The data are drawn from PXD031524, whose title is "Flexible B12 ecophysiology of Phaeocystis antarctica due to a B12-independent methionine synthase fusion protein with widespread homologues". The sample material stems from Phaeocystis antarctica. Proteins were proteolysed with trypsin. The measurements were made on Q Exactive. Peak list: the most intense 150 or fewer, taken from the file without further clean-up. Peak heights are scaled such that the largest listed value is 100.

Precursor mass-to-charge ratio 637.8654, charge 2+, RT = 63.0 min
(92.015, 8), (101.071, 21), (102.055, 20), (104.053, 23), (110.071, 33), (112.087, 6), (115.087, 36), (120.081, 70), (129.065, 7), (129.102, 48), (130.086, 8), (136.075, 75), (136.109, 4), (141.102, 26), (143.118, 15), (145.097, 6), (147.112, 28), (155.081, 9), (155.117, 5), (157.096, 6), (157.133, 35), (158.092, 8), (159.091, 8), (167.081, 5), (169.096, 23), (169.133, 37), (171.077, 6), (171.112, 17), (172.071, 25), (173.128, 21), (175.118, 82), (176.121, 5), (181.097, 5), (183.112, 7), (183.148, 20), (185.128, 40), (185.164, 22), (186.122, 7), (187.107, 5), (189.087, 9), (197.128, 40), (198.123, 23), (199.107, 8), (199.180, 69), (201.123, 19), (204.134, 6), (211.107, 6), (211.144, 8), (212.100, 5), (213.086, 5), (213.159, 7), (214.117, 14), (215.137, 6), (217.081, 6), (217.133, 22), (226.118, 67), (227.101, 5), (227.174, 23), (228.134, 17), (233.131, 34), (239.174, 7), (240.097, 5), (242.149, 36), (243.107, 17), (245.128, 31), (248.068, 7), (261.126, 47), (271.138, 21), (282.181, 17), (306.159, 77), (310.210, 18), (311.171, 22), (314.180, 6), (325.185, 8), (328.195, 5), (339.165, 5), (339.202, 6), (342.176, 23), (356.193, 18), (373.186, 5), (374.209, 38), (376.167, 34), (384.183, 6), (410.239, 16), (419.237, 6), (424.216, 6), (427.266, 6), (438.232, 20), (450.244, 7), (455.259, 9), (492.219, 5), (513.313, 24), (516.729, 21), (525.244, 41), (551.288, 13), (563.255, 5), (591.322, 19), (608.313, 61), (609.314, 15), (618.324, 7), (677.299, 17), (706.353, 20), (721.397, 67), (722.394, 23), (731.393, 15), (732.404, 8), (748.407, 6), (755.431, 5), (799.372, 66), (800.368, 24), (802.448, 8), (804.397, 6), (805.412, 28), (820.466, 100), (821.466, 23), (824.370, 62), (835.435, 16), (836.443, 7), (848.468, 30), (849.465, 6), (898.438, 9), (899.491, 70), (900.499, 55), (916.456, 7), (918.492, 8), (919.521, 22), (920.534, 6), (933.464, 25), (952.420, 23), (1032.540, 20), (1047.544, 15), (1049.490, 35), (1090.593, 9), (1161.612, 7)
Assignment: LAGNVVLGTAGFR
Posterior probability: 99%
Formula: C57H95N17O16
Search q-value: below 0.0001
Measured neutral mass: 1273.716 Da
Order not fixed by the main ion series: L1-A2, A10-F12
Fragment ions:
112.087,immonium R-NH3
120.081,immonium F
157.133,a2
158.092,y1-NH3
175.118,y1
176.121,y1 isotope
185.128,b2
242.149,b3
243.107,AGN internal
271.138,GNV internal
328.195,a4
339.165,b4-NH3
342.176,AGNV internal
356.193,b4
427.266,a5
438.232,b5-NH3
450.244,y4
455.259,b5
551.288,y5
608.313,y6
609.314,y6 isotope
721.397,y7
722.394,y7 isotope
802.448,y8-H2O
820.466,y8
821.466,y8 isotope
1090.593,y11